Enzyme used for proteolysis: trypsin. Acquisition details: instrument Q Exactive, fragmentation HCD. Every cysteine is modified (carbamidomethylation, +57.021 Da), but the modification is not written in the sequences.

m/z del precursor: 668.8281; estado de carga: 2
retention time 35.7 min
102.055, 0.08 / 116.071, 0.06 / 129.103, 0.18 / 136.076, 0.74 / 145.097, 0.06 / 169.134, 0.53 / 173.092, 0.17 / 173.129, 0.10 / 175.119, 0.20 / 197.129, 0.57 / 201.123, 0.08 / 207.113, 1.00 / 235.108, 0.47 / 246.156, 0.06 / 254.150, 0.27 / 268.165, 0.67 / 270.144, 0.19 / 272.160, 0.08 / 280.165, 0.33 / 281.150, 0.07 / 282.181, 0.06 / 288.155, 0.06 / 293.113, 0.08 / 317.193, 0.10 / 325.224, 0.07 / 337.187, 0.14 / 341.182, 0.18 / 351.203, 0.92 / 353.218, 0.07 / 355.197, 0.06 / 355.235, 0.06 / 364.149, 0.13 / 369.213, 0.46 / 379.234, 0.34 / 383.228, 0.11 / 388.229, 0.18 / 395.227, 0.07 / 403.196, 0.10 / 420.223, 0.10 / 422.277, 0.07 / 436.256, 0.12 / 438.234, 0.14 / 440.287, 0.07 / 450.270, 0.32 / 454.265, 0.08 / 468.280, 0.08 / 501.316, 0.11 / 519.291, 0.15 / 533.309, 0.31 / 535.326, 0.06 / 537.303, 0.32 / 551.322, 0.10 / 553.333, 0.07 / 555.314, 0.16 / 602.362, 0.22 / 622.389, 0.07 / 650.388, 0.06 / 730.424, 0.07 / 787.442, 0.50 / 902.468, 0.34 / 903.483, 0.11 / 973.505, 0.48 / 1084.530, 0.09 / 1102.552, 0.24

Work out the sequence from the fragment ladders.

From precursor m/z 668.8281 and charge 2+, the neutral mass comes to 1335.642 Da.

y ladder (C-terminus first), start = water + proton (19.018):
y1 175.119: +156.101 = R
y2 246.156: +71.037 = A
y3 317.193: +71.037 = A
y4 388.229: +71.036 = A
y5 501.316: +113.087 = L/I
y6 602.362: +101.046 = T
y7 730.424: +128.062 = Q
y8 787.442: +57.018 = G
y9 902.468: +115.026 = D
y10 973.505: +71.037 = A
y11 1102.552: +129.047 = E
MH+ minus the last y ion: 234.10 = maybe A + Y, or F + S, or H + P; order not shown

Take a proton (1.007) as the start and read the b series from the N-terminus:
b2 235.108: +234.101 = maybe A + Y, or F + S, or H + P; order not shown
b3 364.149: +129.041 = E

Sequence with mass gaps: [gap 234.101]EADGQTLAAAR. Each L may be isoleucine.

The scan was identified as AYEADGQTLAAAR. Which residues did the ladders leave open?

234.101 Da is AY, whose residues add up to 234.100.
The whole peptide comes to 1335.642 Da, against 1335.642 measured.

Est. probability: 99%
Fragment matches: 102.055 imm. E, 136.076 imm. Y, 175.119 y1, 207.113 a2, 235.108 b2, 246.156 y2, 317.193 y3, 364.149 b3, 388.229 y4, 501.316 y5, 602.362 y6, 730.424 y7, 787.442 y8, 902.468 y9, 973.505 y10, 1084.530 y11-18, 1102.552 y11